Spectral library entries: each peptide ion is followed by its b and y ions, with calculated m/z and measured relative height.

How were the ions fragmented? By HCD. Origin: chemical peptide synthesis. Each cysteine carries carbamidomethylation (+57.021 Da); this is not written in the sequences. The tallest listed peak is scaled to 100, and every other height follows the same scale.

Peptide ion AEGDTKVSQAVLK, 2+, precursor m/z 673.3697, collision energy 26
147.113 42 y1+
201.087 24 b2+
260.197 60 y2+
373.135 13 b4+
474.183 18 b5+
487.306 40 y9++
494.241 22 b10++
543.775 27 b11++
573.330 100 y11++
602.278 12 b6+
645.393 33 y6+
701.346 28 b7+
744.461 46 y7+
872.556 15 y8+
973.604 20 y9+
987.474 24 b10+
1086.543 53 b11+
1145.652 16 y11+
1199.627 31 b12+

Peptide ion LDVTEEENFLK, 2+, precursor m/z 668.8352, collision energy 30
147.113 38 y1+
229.118 96 b2+
260.197 9 y2+
328.187 21 b3+
407.265 9 y3+
505.245 7 y8++
521.308 16 y4+
554.780 5 y9++
558.277 4 b5+
650.351 20 y5+
779.393 37 y6+
908.436 54 y7+
1009.484 100 y8+
1108.552 29 y9+
1223.579 20 y10+

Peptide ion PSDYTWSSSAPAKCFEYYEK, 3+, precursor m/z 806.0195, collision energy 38
147.113 37 y1+
185.092 32 b2+
276.155 27 y2+
300.119 100 b3+
439.219 36 y3+
463.182 15 b4+
564.230 19 b5+
602.282 26 y4+
667.808 13 y10++
731.325 13 y5+
750.309 5 b6+
878.393 19 y6+
1038.424 27 y7+
1166.519 15 y8+
1237.556 5 y9+
1334.609 40 y10+
1579.710 3 y13+

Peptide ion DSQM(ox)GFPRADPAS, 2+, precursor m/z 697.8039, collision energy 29
106.050 3 y1+
177.087 2 y2+
203.066 6 b2+
274.140 45 y3+
331.125 15 b3+
389.167 4 y4+
460.204 2 y5+
478.160 17 b4+
503.724 1 b9++
532.745 1 y10++
535.182 6 b5+
561.238 6 b10++
596.774 7 y11++
609.764 5 b11++
616.305 6 y6+
640.290 1 y12++
645.283 8 b12++
682.250 8 b6+
713.358 100 y7+
860.426 12 y8+
917.448 60 y9+
935.404 3 b8+
1006.441 6 b9+
1064.483 25 y10+
1121.468 31 b10+
1289.558 1 b12+

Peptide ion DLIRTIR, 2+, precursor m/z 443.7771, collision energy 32
175.119 30 y1+
229.118 14 b2+
273.180 2 y4++
288.203 3 y2+
300.179 1 b5++
329.722 5 y5++
342.202 1 b3+
386.264 100 y6++
389.251 13 y3+
498.303 5 b4+
545.352 1 y4+
599.351 8 b5+
658.436 1 y5+
712.435 9 b6+